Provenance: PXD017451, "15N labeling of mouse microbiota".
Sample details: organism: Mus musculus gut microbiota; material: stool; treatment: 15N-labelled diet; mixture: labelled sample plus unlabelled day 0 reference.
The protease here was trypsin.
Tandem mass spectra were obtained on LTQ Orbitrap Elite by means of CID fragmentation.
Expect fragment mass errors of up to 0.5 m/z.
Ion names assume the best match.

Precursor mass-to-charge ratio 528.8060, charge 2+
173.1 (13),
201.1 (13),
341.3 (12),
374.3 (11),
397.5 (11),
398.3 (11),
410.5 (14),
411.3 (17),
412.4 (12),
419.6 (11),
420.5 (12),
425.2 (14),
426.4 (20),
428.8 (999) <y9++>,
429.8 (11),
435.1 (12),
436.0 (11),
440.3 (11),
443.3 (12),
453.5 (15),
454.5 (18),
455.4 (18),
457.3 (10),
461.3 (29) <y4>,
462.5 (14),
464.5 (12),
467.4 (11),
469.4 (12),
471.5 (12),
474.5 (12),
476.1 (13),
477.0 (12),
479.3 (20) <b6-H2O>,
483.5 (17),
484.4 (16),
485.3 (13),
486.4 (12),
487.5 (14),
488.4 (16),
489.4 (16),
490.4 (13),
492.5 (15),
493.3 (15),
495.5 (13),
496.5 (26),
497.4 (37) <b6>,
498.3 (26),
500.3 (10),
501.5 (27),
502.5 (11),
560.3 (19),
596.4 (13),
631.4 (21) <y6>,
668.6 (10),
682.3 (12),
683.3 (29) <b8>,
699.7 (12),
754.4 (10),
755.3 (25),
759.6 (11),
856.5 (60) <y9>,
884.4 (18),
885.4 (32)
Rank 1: SLPGAAVSQVK
Assignment confidence: 0.99
PTMs: none | Chemical formula: C46H81N13O15 | Theoretical neutral mass: 1055.5975 Da | Bond coverage: 5 of 10 | Observed mass: 1055.597 Da | Stretches of unproven order: S1-L2, P3-A5, Q9-K11